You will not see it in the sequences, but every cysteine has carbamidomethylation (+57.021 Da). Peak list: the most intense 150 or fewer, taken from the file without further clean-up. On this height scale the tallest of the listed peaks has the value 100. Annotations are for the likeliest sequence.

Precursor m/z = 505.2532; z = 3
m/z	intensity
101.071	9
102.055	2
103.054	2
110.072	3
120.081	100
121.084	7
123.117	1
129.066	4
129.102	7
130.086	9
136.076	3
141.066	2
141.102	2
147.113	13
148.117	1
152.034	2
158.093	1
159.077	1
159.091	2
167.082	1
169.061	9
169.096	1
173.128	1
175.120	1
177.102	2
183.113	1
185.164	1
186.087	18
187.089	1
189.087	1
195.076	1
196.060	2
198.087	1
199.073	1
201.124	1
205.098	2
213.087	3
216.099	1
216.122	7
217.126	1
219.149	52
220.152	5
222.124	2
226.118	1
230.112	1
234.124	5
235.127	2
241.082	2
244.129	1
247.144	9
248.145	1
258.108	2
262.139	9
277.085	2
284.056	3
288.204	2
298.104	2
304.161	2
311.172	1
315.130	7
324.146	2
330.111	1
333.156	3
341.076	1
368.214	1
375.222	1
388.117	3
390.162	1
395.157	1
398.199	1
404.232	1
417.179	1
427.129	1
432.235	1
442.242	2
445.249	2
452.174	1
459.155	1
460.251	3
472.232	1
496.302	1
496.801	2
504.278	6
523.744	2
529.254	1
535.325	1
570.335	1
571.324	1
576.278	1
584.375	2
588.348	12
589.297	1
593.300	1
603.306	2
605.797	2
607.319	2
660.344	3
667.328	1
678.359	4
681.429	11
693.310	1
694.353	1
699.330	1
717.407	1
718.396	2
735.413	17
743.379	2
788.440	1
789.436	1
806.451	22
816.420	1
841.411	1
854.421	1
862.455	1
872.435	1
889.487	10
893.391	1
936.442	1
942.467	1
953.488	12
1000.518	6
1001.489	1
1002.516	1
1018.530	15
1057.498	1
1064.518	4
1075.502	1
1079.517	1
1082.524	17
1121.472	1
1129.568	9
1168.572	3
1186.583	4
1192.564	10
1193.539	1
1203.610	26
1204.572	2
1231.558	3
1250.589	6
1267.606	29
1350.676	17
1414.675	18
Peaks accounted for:
- 147.113: y1
- 262.139: y2
- 375.222: y3
- 588.348: y5
- 735.413: y6
- 368.214: y6++
- 806.451: y7
- 953.488: y8
- 1082.524: y9
- 605.797: y10++
- 1267.606: y11
- 1414.675: y12
- 472.232: y12+++
- 247.144: b2
- 304.161: b3
- 129.102: y1-H2O
- 130.086: y1-NH3
- 244.129: y2-H2O
- 570.335: y5-H2O
- 571.324: y5-NH3
- 717.407: y6-H2O
- 788.440: y7-H2O
- 889.487: y8-CH4SO
- 1018.530: y9-CH4SO
- 1064.518: y9-H2O
- 1203.610: y11-CH4SO
- 1250.589: y11-NH3
- 1350.676: y12-CH4SO
- 699.330: y12-NH3++
- 219.149: a2
- 158.093: internal GQ-CO
- 177.102: internal FG-CO
- 186.087: internal GQ
- 205.098: internal FG
- 230.112: internal QE-CO
- 258.108: internal QE
- 277.085: internal EM[Oxidation]
- 315.130: internal GQE
- 333.156: internal FGQ
- 432.235: internal AFGR
- 442.242: internal GRID
- 101.071: Q immonium
- 102.055: E immonium
- 120.081: F immonium
- 121.084: F immonium iso1
- 148.117: y1 iso1
- 187.089: internal GQ iso1
- 220.152: a2 iso1
- 248.145: b2 iso1
Rank 1: VFGQEM[Oxidation]AFGRIDK, 99%
Mods: oxidation on M6
Elemental formula: C67H104N18O20S
Cleavages seen: 11 of 12
Protein: Vitellogenin 2 (vtg2, Q1MTC4)
Precursor neutral mass: 1512.738 Da

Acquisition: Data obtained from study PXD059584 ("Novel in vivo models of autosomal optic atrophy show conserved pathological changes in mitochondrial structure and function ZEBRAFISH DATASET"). Source species: Danio rerio. Experimental condition: material: larval heads. Digestion enzyme: trypsin. MS/MS acquired on Q Exactive. Where isotope peaks gave a fragment's charge, it was converted to its singly charged m/z.